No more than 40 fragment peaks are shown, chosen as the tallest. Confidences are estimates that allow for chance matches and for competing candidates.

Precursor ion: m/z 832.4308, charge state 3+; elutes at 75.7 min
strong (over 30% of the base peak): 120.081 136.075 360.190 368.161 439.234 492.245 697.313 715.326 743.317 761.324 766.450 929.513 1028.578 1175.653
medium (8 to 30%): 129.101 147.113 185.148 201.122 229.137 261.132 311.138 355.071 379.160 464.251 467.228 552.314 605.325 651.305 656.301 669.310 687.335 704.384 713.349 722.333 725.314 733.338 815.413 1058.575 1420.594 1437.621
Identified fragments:
* 120.081 = immonium F
* 766.450 = y(6)+
* 929.513 = y(7)+
* 136.075 = immonium Y
* 1028.578 = y(8)+
* 1175.653 = y(9)+
* 360.190 = int(VYP)
* 492.245 = b(4)+
* 129.101 = y(1)-H2O+
* 605.325 = b(5)+
* 815.413 = y(14)-H2O++
* 379.160 = b(3)+
* 147.113 = y(1)+
* 464.251 = a(4)+
Peptide matches:
1. YTNLIVGSQESGAFVYPYVIFK | 90%
Modifications: none
Molecular formula: C120H175N25O33
Theoretical neutral mass: 2494.2784 Da
Cleavages seen: 8 of 21
Specificity: one end was not made by the enzyme

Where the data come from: The peptides come from proteins digested with trypsin.